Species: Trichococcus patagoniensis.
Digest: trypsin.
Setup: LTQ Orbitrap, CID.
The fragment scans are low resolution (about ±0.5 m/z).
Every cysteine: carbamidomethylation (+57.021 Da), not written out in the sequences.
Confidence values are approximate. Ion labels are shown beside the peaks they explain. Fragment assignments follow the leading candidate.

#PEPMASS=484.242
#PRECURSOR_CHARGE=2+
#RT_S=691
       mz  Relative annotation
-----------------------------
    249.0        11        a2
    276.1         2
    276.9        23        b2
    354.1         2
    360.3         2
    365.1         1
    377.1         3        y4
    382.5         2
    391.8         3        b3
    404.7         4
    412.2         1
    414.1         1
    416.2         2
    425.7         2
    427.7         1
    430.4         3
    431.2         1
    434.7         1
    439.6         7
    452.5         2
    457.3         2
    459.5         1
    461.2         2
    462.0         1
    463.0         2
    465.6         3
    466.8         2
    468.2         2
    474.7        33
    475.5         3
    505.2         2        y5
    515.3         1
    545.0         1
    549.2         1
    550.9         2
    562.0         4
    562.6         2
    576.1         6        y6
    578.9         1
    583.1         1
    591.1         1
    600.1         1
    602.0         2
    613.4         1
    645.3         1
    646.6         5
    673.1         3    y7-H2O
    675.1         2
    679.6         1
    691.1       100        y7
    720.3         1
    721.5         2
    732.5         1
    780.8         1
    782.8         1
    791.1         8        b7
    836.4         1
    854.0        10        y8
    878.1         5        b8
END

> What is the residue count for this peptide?
The peptide has 9 residues.

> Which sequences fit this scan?
1. IYDAKEASA (0.99)

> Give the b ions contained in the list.
b2, b3, b7 and b8.

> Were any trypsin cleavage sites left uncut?
1, on the C-terminal side of K5.